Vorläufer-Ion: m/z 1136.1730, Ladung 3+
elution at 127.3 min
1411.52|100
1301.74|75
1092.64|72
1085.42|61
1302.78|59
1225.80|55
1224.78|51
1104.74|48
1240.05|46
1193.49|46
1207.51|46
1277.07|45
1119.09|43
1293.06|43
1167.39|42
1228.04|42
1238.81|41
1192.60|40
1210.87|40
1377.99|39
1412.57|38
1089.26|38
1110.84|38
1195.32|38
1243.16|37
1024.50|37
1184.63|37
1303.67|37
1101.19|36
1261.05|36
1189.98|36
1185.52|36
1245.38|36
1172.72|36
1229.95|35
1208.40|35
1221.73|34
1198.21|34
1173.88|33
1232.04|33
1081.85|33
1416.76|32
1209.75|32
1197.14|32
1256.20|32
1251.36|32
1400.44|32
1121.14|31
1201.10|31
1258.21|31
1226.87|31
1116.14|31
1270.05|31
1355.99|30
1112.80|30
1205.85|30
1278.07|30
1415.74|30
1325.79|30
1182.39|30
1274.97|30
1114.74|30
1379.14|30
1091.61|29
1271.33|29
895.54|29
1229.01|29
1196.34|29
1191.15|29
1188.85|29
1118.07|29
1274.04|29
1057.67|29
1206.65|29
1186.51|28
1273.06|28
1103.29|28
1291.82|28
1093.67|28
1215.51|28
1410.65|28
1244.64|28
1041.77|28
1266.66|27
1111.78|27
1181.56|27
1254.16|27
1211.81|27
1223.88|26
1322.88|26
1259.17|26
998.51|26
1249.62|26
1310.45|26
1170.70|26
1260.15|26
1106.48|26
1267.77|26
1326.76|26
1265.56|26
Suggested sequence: YEEGESEAESITSFMDVSNPFYQLYDTVR
Probability correct: 0.90
Not ruled out: none in contention
PTMs: none
Theoretical neutral mass: 3405.4871 Da
Mass error: +3.0 ppm
Matched intensity: 10%
Backbone bonds with an ion: 7 of 28
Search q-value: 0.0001
Protein's organism: Homo sapiens
Matched peaks:
y8: 1057.67
y10: 1301.74
y11: 1415.74
y17^2: 1041.77
y24^2: 1400.44
b8: 895.54
b9: 1024.50
y10+i: 1302.78
y11+i: 1416.76

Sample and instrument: The sample under study is from Homo sapiens. Conditions of this sample: extract: on-bead tryptic digest of immunoprecipitate; method: Orbitrap Fusion Lumos, 50 cm C18 column. Protease used: trypsin. The fragmentation method was CID. Fragment tolerance: 0.5 m/z.